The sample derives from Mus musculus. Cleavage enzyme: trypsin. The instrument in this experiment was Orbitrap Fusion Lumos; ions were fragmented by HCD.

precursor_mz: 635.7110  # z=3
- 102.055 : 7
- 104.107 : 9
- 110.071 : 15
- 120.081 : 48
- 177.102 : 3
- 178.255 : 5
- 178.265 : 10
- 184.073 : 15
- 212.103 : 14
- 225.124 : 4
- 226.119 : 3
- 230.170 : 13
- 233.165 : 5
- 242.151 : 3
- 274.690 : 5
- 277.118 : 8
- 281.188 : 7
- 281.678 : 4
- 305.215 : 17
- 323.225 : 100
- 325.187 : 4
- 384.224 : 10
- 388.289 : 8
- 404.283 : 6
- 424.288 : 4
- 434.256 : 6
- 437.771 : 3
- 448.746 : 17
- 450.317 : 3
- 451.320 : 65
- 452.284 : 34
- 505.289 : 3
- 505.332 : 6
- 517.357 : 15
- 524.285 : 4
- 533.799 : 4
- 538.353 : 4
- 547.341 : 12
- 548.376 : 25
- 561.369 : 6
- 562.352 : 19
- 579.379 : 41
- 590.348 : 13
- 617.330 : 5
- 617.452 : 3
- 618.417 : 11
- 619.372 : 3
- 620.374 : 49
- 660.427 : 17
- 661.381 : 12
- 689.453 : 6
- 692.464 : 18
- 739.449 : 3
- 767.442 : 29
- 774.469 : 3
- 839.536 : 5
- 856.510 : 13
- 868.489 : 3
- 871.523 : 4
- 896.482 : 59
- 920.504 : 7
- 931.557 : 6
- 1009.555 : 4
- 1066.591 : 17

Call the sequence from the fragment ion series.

Charge 3+ and m/z 635.7110 put the neutral mass of the precursor at 1904.111 Da.

y series, read from the C-terminus, starting from water plus a proton (19.018):
y1 451.320: +432.302 = K(+304.21)
y2 579.379: +128.059 = Q
y3 692.464: +113.085 = L/I
y4 839.536: +147.072 = F
What remains between the final y ion and the whole peptide (MH+)? 1065.58 = an unassigned stretch

b series | from N-terminus | start H+ (1.007):
b1 452.284: +451.277 = F with the terminal +304.21
b3 620.374: +168.090 = a gap consistent with A + P
b4 767.442: +147.068 = F
b5 896.482: +129.040 = E
b7 1066.591: +170.109 = a gap consistent with A + V, or G + L/I

Reading, N- to C-terminus: (+304.21)-F<gap 168.090>FE<gap 170.109>FLQK(+304.21) (unresolved stretches are given as masses). Read L as L or I.

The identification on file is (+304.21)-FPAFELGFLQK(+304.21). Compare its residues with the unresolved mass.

The gap of 168.090 is PA, calculated 168.090.
The gap of 170.109 is LG, calculated 170.106.
Whole peptide: calculated 1904.106 Da, measured 1904.111.

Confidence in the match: 99%
Fragment annotation:
102.06,immonium E
120.08,immonium F
242.15,LQ internal
277.12,FE internal
281.68,y2-NH3++
305.22,intact tag
424.29,a1
451.32,y1
452.28,b1
561.37,y2-H2O
562.35,y2-NH3
579.38,y2
620.37,b3
692.46,y3
739.45,a4
767.44,b4
839.54,y4
868.49,a5
896.48,b5
1066.59,b7